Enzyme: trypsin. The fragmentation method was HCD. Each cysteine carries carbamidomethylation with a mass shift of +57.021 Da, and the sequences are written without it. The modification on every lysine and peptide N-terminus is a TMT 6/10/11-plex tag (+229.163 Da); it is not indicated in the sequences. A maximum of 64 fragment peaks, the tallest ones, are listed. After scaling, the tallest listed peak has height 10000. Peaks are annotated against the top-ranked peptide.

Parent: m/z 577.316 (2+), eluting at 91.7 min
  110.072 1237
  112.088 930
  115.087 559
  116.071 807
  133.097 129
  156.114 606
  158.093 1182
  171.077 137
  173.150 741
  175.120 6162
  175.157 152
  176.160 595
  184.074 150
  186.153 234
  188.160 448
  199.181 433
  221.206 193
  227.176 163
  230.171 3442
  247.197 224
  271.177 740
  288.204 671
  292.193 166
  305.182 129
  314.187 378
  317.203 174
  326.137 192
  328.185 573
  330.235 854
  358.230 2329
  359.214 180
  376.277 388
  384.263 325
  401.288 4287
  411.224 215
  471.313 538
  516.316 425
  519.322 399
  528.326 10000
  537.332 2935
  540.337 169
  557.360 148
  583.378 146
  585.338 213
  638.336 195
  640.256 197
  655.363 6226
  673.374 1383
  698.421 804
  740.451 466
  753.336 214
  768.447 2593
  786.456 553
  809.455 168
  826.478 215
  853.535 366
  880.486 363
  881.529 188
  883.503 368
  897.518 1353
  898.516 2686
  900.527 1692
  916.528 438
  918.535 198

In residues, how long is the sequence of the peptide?
The peptide has 7 residues.

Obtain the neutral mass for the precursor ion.
Multiplying (m/z − 1.00728) by 2 gives a neutral mass of 1152.617 Da.

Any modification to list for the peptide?
Yes - phosphorylation on S3.

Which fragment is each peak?
112.09	imm(R-NH3)
158.09	y1-NH3+
175.12	y1+
199.18	int(LI-CO)
227.18	int(LI)
230.17	whole tag
271.18	y2-NH3+
288.20	y2+
330.24	a1+
358.23	b1+
384.26	y3-NH3+
401.29	y3+
471.31	b2+
516.32	y4+
528.33	precursor-H3PO4++
540.34	b3-H3PO4+
585.34	y5-H3PO4+
655.36	b4-H3PO4+
698.42	y6-H3PO4+
753.34	b4+
768.45	b5-H3PO4+
881.53	b6-H3PO4+

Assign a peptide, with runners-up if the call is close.
QIS(+79.97)DLIR
Chance of being right: 99%
Competing matches: none